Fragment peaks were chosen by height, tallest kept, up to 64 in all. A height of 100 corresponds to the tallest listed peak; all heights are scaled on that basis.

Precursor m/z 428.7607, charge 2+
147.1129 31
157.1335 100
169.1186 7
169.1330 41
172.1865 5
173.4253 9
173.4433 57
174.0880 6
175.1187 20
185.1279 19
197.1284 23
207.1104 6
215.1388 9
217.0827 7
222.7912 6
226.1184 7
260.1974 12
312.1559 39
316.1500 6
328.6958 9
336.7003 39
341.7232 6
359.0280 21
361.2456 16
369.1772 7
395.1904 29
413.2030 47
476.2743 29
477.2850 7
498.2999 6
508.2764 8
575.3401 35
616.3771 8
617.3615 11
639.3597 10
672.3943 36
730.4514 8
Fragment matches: y1 at 147.1129; y2 at 260.1974; y3 at 361.2456; y4 at 476.2743; y5 at 575.3401; y6 at 672.3943; y6(2+) at 336.7003; b2 at 185.1279; a2 at 157.1335; internal PV-CO at 169.1330; internal PV at 197.1284; internal TI at 215.1388; internal DT at 217.0827; internal PVD at 312.1559; internal VDT at 316.1500; internal PVDT at 413.2030
Peptide call: AIPVDTIK
ID confidence: 99%
PTMs: none | Monoisotopic mass: 855.5066 Da | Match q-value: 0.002 | Source protein: Ribosome biogenesis GTPase A (CD630_12580, Q18BC0) | Location: 86-93

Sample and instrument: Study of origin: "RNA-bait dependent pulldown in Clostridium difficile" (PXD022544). Sampled organism(s): Clostridioides difficile 630. Recorded for this sample: strain: 630; material: cell lysate; extract: RNA-bait pull-down eluate (streptavidin beads). Digestion enzyme: trypsin. Precursors were fragmented using HCD; instrument: Orbitrap Fusion.